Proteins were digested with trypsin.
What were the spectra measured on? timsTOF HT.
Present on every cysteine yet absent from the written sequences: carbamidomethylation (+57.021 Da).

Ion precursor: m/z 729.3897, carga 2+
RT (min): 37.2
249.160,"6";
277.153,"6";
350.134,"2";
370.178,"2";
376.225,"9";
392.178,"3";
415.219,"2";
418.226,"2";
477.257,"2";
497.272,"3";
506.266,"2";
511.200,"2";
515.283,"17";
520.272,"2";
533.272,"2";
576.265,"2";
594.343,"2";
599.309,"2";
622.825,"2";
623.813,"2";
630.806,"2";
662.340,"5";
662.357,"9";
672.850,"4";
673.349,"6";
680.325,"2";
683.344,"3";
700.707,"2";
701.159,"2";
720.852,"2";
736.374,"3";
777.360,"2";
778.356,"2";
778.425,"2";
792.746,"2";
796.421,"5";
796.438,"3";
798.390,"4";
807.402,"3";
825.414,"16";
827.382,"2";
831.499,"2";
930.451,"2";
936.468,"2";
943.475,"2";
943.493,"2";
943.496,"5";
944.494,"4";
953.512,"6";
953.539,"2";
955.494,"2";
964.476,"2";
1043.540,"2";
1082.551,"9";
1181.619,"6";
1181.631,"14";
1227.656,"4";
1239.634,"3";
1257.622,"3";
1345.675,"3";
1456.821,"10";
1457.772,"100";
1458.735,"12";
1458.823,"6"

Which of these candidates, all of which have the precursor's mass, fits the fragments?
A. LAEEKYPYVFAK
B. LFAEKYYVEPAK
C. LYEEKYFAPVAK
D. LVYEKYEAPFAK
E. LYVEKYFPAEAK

LYVEKYFPAEAK, candidate E.

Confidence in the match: 99%
Fragment ions: 1457.77 = parent, 515.28 = y5, 825.41 = y7, 1082.55 = y9, 662.36 = y6, 376.23 = b3, 1181.62 = y10, 277.15 = b2, 953.51 = y8, 249.16 = a2, 673.35 = y11^2 M+1, 796.42 = b6, 672.85 = y11^2, 807.40 = y7-H2O, 392.18 = internal YVE, 497.27 = y5-H2O, 778.43 = b6-H2O, 477.26 = y8^2, 936.47 = y8-NH3, 418.23 = y4, 520.27 = internal YVEK, 943.49 = b7, 533.27 = y9-NH3^2